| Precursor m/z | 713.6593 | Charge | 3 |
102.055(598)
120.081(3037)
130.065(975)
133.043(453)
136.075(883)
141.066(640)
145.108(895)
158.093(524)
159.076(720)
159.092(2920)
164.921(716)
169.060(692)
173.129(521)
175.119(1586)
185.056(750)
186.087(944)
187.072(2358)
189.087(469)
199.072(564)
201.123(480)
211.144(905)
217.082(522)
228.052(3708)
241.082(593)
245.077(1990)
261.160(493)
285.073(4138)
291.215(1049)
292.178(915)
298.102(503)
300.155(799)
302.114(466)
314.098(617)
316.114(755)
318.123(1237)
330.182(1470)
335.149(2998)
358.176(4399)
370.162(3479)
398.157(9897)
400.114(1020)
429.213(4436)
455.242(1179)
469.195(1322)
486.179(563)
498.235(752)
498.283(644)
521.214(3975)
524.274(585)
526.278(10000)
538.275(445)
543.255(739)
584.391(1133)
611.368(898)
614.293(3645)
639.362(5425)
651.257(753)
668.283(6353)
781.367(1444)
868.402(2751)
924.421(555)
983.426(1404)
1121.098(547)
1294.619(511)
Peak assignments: 102.06 -> immonium E, 120.08 -> immonium F, 133.04 -> immonium C(cam), 136.08 -> immonium Y, 145.11 -> intact tag, 158.09 -> y1-NH3, 159.08 -> internal-GE-CO, 159.09 -> immonium W, 169.06 -> internal-GE-H2O, 173.13 -> internal-SL-CO, 175.12 -> y1, 187.07 -> internal-GE, 189.09 -> internal-DT-CO, 199.07 -> internal-DT-H2O, 201.12 -> internal-SL, 217.08 -> internal-DT, 261.16 -> internal-LF, 292.18 -> b1, 302.11 -> internal-WD, 318.12 -> y2-NH3, 335.15 -> y2, 455.24 -> b2, 498.28 -> a3, 521.21 -> y4, 526.28 -> b3, 611.37 -> a4, 639.36 -> b4, 651.26 -> y5-NH3, 668.28 -> y5, 781.37 -> y6, 868.40 -> y7, 983.43 -> y8
Call: (+144.10)-FYAIWDDTDSLFGEC(+57.02)R, probability 99%
Modifications: an iTRAQ 4-plex tag on the N-terminus and carbamidomethylation on C15
Calculated mass: 2137.9537 Da
Precursor error: +1.1 ppm
Cleavages seen: 11 of 15
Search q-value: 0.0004

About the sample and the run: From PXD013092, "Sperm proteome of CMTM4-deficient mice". The biological source of the sample is Mus musculus. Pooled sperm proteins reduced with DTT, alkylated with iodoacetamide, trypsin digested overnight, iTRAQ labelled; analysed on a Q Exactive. Digestion enzyme: trypsin. Instrument | Q Exactive.